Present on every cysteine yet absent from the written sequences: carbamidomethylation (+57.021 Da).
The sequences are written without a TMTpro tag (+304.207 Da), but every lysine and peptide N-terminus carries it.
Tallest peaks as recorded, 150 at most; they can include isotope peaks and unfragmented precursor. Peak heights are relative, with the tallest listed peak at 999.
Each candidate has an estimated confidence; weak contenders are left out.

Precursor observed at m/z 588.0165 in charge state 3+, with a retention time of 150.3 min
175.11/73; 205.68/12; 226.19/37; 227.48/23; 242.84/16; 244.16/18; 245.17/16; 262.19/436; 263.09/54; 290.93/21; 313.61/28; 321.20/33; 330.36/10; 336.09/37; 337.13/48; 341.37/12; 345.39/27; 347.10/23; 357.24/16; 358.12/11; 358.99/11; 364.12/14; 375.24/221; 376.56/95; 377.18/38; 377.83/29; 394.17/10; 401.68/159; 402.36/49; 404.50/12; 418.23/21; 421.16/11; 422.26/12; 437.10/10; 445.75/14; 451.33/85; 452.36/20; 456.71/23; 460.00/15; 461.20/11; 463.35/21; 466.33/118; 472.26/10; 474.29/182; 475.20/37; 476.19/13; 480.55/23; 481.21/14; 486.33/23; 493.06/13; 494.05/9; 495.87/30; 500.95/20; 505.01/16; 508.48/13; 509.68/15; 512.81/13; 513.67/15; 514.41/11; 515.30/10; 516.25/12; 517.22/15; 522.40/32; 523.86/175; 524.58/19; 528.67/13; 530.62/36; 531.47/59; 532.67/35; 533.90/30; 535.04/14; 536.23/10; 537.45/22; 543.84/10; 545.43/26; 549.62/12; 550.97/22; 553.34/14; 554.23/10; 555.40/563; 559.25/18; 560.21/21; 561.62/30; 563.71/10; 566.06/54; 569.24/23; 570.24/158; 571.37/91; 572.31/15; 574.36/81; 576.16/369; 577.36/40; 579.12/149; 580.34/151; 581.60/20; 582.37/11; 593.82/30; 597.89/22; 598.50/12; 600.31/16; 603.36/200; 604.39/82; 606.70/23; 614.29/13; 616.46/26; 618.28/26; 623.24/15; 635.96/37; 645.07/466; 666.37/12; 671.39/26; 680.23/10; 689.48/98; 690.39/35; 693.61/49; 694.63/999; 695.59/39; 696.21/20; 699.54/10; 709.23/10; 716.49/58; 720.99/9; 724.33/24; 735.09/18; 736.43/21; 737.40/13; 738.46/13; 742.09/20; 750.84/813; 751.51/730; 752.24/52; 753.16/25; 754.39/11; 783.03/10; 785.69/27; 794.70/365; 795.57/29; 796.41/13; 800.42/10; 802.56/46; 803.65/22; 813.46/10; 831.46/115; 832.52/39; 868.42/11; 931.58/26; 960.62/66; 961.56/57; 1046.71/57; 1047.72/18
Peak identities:
mz,ion
175.11,y1 +R
262.19,y2 +S
375.24,y3 +L
474.29,y4 +V
603.36,y5 +E
716.49,y6 +L
831.46,y7 +D
537.45,y9++ +LE
616.46,y11++ +SA
418.23,b1 +L
531.47,b2 +L
689.48,b4 +SA
802.56,b5 +L
401.68,b5++
931.58,b6 +E
466.33,b6++
1046.71,b7 +D
523.86,b7++
580.34,b8++ +L
645.07,b9++ +E
694.63,b10++ +V
750.84,b11++ +L
794.70,b12++ +S
475.20,y4 iso1
604.39,y5 iso1
690.39,b4 iso1
803.65,b5 iso1
832.52,y7 iso1
1047.72,b7 iso1
Peptide candidates:
1. LLSALEDLEVLSR (almost certain, 99%)
PTMs: only the fixed ones | Error: +3.9 ppm | Share of listed intensity explained: 52% | Bonds covered: 11 of 12 | Observed mass: 1761.028 Da | Residues whose order the peaks leave open: S3-A4

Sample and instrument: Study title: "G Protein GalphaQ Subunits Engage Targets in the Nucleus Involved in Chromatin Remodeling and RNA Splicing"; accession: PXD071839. Sample origin: Homo sapiens. The sample: strain: HEK293A; material: cells; extract: streptavidin pulldown of biotinylated proteins; multiplexed conditions: Galphaq(Q209L)-TurboID, Galphaq(wild type)-TurboID, TurboID-CaaX control. Digestion protease: trypsin. The peptide ions were fragmented by CID; the mass spectrometer was Orbitrap Fusion. Fragment masses are of low resolution, good to about 0.5 m/z.